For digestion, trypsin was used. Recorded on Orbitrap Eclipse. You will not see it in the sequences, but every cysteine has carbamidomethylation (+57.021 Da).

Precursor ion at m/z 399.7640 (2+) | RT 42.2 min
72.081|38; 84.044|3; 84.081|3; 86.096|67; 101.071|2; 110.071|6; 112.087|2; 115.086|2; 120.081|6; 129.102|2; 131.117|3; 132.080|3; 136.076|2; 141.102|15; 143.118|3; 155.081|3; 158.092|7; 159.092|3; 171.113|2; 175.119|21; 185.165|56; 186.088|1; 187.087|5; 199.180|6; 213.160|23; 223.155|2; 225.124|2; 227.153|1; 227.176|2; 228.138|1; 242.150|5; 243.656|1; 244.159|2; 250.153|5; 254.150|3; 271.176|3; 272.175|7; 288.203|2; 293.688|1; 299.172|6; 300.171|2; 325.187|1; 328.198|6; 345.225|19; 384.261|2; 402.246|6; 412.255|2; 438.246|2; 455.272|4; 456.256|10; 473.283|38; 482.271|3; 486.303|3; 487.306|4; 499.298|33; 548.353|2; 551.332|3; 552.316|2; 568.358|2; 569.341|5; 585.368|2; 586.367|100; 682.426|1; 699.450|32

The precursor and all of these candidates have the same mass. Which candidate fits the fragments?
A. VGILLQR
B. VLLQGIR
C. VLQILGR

Best fit: B
Matched b and y ions stand at 2 for A, 8 for B and 6 for C.

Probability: 0.99
Identified fragments:
586.367 y5
86.096 imm. L/I
185.165 a2
72.081 imm. V
473.283 y4
699.450 y6
213.160 b2
175.119 y1
345.225 y3
456.256 y4-NH3
158.092 y1-NH3
328.198 y3-NH3
299.172 int LQG
199.180 int LL-CO
242.150 int LQ
569.341 y5-NH3
455.272 y4-H2O
143.118 int GI-CO
271.176 y2-NH3
84.044 imm. Q-NH3
288.203 y2
101.071 imm. Q
171.113 int GI
112.087 imm. R-NH3
227.176 int LL
412.255 int LLQG
293.688 y5²⁺
682.426 y6-NH3
186.088 int QG